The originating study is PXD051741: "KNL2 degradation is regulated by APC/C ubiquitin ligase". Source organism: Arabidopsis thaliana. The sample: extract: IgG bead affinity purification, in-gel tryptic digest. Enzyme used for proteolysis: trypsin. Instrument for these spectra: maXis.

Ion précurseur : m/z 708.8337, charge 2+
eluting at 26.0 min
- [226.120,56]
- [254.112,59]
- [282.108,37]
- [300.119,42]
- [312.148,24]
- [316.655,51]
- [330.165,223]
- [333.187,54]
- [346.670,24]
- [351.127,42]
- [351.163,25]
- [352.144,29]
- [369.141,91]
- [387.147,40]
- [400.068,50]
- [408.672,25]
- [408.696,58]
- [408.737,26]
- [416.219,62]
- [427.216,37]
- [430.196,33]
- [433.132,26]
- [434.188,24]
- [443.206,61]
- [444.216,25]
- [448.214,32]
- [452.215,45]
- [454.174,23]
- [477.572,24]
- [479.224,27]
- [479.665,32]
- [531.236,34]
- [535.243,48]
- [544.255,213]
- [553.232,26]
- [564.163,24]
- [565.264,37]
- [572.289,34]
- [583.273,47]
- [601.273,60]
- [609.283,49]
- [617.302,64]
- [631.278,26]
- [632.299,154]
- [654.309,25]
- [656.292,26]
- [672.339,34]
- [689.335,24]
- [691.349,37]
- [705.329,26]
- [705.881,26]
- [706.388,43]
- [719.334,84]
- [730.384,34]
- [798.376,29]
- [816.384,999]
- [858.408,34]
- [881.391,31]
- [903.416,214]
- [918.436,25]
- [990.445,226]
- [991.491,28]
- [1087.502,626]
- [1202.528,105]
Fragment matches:
y3 +ASR 333.187
y4 +D 448.214
y5 +S 535.243
y6 +P 632.299
y7 +S 719.334
y8 +P 816.384
y8^2 408.696
y9 +S 903.416
y9^2 452.215
y10 +S 990.445
y11 +P 1087.502
y11^2 544.255
y12 +D 1202.528
b3 +TLD 330.165
b4 +P 427.216
y7-18^2 351.163
y8-18 798.376
y9-18^2 443.206
b6-18 583.273
int DPS-18 282.108
int DPS 300.119
Leading candidate: TLDPSSPSPSDASR [high, 99%]
Formula: C57H93N17O25
Calculated monoisotopic mass: 1415.6529 Da
Precursor error: -0.0 ppm
Explained intensity: 69%
Bond coverage: 10 of 13
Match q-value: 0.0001